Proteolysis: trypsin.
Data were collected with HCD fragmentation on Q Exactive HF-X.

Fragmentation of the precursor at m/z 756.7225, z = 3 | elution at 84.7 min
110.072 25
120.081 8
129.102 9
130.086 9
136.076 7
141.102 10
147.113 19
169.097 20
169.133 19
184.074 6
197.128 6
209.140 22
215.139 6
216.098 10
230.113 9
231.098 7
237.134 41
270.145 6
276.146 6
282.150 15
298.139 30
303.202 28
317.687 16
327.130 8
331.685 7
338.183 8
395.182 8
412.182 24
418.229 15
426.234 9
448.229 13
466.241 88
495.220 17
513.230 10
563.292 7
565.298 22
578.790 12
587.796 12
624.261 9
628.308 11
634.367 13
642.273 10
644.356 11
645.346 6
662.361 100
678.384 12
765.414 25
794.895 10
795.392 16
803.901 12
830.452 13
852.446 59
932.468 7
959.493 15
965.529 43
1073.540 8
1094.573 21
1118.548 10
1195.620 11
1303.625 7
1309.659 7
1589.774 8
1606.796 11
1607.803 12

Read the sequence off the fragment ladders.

Precursor m/z = 756.7225, charge = 3+, neutral mass = 2267.146 Da.

y-ion series, C-terminus onward, starting at 19.018 (water plus a proton):
y1 147.113: +128.095 = K
y? 303.202: +156.089 = a gap that may be R, or G + V (this step gives no order)
y? 418.229: +115.027 = D
y? 565.298: +147.069 = F
y? 678.384: +113.086 = L/I
y? 765.414: +87.030 = S
y? 852.446: +87.032 = S
y? 965.529: +113.083 = L/I
y? 1094.573: +129.044 = E
y? 1195.620: +101.047 = T
y? 1309.659: +114.039 = N
y? 1606.796: +297.137 = an unread stretch
MH+ - last y ion: 661.36 = an unread stretch

We read the b series from the N-terminus, starting from a proton (1.007):
b2 237.134: +236.127 = a gap that may be H + V (this step gives no order)
b3 338.183: +101.049 = T
b4 466.241: +128.058 = Q
b5 563.292: +97.051 = P
b6 662.361: +99.069 = V
b8 830.452: +168.091 = a gap that may be A + P (this step gives no order)
b9 959.493: +129.041 = E
b10 1073.540: +114.047 = N
b12 1303.625: +230.085 = a gap that may be E + T (this step gives no order)

So far the sequence reads [236.127 Da]TQPV[168.091 Da]ENTELSSLFD[156.089 Da]K, with masses in place of the unread parts. L is written for L/I.

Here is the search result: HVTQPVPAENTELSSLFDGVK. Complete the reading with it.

The gap of 236.127 is HV, calculated 236.127.
The gap of 168.091 is PA, calculated 168.090.
The gap of 156.089 is GV, calculated 156.090.
Total: 2267.143 Da calculated, 2267.146 Da from the precursor.

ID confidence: firm
Labelled peaks: y1 (147.113), y3 (303.202), y4 (418.229), y5 (565.298), y6 (678.384), y7 (765.414), y8 (852.446), y9 (965.529), y10 (1094.573), y11 (1195.620), y12 (1309.659), y15 (1606.796), y15++ (803.901), b2 (237.134), b3 (338.183), b4 (466.241), b5 (563.292), b5++ (282.150), b6 (662.361), b6++ (331.685), b8 (830.452), b9 (959.493), b10 (1073.540), b11++ (587.796), b12 (1303.625), y1-H2O (129.102), y1-NH3 (130.086), y15-NH3 (1589.774), y15-H2O++ (794.895), y15-NH3++ (795.392), b4-H2O (448.229), b6-H2O (644.356), b11-H2O++ (578.790), a2 (209.140), a6 (634.367), int. PA-CO (141.102), int. PA (169.097), int. PV-CO (169.133), int. PV (197.128), int. NT (216.098), int. TQ (230.113), int. TE (231.098), int. PAE (298.139), int. PAEN (412.182), int. VTQP (426.234), int. PAENT (513.230), int. PAENTE (642.273), H immonium (110.072), F immonium (120.081), y15 isotope (1607.803)